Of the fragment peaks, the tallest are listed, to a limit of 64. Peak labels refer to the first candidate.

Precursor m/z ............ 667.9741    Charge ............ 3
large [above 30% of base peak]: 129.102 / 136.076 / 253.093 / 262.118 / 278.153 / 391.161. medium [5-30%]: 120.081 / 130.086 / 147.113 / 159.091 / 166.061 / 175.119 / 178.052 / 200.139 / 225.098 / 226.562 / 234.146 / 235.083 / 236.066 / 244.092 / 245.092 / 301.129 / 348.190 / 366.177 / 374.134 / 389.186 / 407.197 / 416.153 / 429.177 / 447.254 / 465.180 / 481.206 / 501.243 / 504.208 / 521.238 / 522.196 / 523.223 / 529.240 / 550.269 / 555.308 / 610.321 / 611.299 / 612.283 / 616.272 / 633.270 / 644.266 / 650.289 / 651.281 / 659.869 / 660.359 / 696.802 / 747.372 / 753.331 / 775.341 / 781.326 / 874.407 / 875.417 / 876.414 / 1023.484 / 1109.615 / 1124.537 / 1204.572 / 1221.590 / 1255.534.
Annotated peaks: {"120.081": "imm(F)", "129.102": "y1-18", "130.086": "y1-17", "136.076": "imm(Y)", "147.113": "y1", "225.098": "a2", "234.146": "y2", "235.083": "b2-18", "253.093": "b2", "301.129": "int YH", "348.190": "y3", "366.177": "b3", "391.161": "b6^2+", "416.153": "int DYH", "447.254": "y4", "481.206": "b4", "529.240": "int HLDY", "610.321": "y5", "611.299": "y10^2+", "616.272": "a5", "644.266": "b5", "696.802": "b11^2+", "747.372": "y6", "753.331": "a6", "775.341": "int PTFEHY", "781.326": "b6", "875.417": "y14^2+", "876.414": "y7", "1023.484": "y8", "1124.537": "y9", "1204.572": "y10-17", "1221.590": "y10", "1255.534": "b10"}
ID: DHLDYHPTFEHYVNSK
Match probability: 0.99
Formula: C91H124N24O28
Error: -0.6 ppm
Backbone bonds with an ion: 14 of 15
Taxon: Fervidobacterium pennivorans
Order not fixed by the main ion series: D1-H2

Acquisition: The biological source of the sample is Fervidobacterium pennivorans DSM 9078. Sample conditions: strain: DSM 9078; genome: CP003260. Digestion was done with trypsin. The mass spectrometer used for acquisition was Orbitrap Exploris 480.